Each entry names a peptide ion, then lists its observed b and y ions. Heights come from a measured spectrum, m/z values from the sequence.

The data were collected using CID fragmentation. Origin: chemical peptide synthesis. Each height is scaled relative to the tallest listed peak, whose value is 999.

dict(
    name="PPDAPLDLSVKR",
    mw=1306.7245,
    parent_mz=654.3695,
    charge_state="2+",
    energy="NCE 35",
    data=[
    (303.214, 40, "y_2"),
    (310.140, 300, "b_3"),
    (381.177, 250, "b_4"),
    (402.282, 20, "y_3"),
    (464.285, 190, "y_8(2+)"),
    (478.230, 10, "b_5"),
    (489.314, 90, "y_4"),
    (499.803, 370, "y_9(2+)"),
    (557.317, 160, "y_10(2+)"),
    (567.314, 20, "b_11(2+)"),
    (591.314, 80, "b_6"),
    (602.398, 899, "y_5"),
    (605.843, 999, "y_11(2+)"),
    (706.341, 629, "b_7"),
    (717.425, 150, "y_6"),
    (819.425, 30, "b_8"),
    (830.509, 80, "y_7"),
    (906.457, 20, "b_9"),
    (927.562, 959, "y_8"),
    (998.599, 310, "y_9"),
    (1005.525, 50, "b_10"),
    (1113.626, 180, "y_10"),
    (1133.620, 250, "b_11"),
    (1210.679, 200, "y_11")
]
)

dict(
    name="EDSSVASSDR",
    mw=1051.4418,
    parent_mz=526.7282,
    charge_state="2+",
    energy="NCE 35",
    data=[
    (175.119, 114, "y_1"),
    (245.077, 43, "b_2"),
    (290.146, 57, "y_2"),
    (332.109, 29, "b_3"),
    (361.177, 29, "y_7(2+)"),
    (377.178, 257, "y_3"),
    (404.693, 43, "y_8(2+)"),
    (419.141, 57, "b_4"),
    (462.207, 29, "y_9(2+)"),
    (464.210, 628, "y_4"),
    (518.209, 999, "b_5"),
    (535.247, 785, "y_5"),
    (589.246, 71, "b_6"),
    (634.315, 143, "y_6"),
    (676.278, 43, "b_7"),
    (721.348, 43, "y_7"),
    (763.310, 14, "b_8"),
    (808.380, 86, "y_8"),
    (878.337, 86, "b_9"),
    (923.406, 14, "y_9")
]
)

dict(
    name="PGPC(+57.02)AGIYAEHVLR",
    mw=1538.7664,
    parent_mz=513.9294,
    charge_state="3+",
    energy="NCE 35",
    data=[
    (155.081, 34, "b_2"),
    (175.119, 52, "y_1"),
    (262.669, 258, "y_4(2+)"),
    (288.203, 155, "y_2"),
    (327.190, 69, "y_5(2+)"),
    (362.709, 172, "y_6(2+)"),
    (387.271, 327, "y_3"),
    (412.165, 52, "b_4"),
    (444.240, 534, "y_7(2+)"),
    (483.202, 86, "b_5"),
    (500.782, 52, "y_8(2+)"),
    (524.330, 448, "y_4"),
    (529.293, 138, "y_9(2+)"),
    (540.224, 189, "b_6"),
    (564.812, 207, "y_10(2+)"),
    (577.258, 327, "b_11(2+)"),
    (626.793, 138, "b_12(2+)"),
    (644.827, 121, "y_11(2+)"),
    (653.373, 999, "y_5"),
    (683.335, 86, "b_13(2+)"),
    (693.353, 861, "y_12(2+)"),
    (721.864, 723, "y_13(2+)"),
    (724.410, 379, "y_6"),
    (816.371, 241, "b_8"),
    (887.473, 310, "y_7"),
    (1016.451, 103, "b_10"),
    (1057.579, 52, "y_9"),
    (1128.616, 34, "y_10")
]
)

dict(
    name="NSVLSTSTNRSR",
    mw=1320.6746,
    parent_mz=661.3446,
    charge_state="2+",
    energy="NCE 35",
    data=[
    (202.082, 149, "b_2"),
    (262.151, 191, "y_2"),
    (301.151, 999, "b_3"),
    (360.691, 64, "y_6(2+)"),
    (411.215, 128, "y_7(2+)"),
    (414.235, 149, "b_4"),
    (418.252, 64, "y_3"),
    (454.731, 234, "y_8(2+)"),
    (501.267, 64, "b_5"),
    (511.273, 425, "y_9(2+)"),
    (530.773, 21, "b_10(2+)"),
    (532.295, 128, "y_4"),
    (560.807, 553, "y_10(2+)"),
    (574.289, 64, "b_11(2+)"),
    (602.314, 42, "b_6"),
    (604.323, 425, "y_11(2+)"),
    (633.343, 128, "y_5"),
    (720.375, 191, "y_6"),
    (821.422, 234, "y_7"),
    (908.454, 383, "y_8"),
    (1021.539, 234, "y_9"),
    (1060.538, 276, "b_10"),
    (1120.607, 85, "y_10"),
    (1147.570, 383, "b_11")
]
)

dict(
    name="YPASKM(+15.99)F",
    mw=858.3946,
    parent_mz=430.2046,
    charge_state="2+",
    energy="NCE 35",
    data=[
    (166.086, 20, "y_1"),
    (261.123, 160, "b_2"),
    (300.147, 20, "y_5(2+)"),
    (313.122, 40, "y_2"),
    (332.160, 40, "b_3"),
    (347.665, 30, "b_6(2+)"),
    (348.673, 999, "y_6(2+)"),
    (419.193, 20, "b_4"),
    (441.217, 20, "y_3"),
    (528.249, 100, "y_4"),
    (547.287, 60, "b_5"),
    (599.286, 480, "y_5"),
    (694.323, 20, "b_6"),
    (696.339, 220, "y_6")
]
)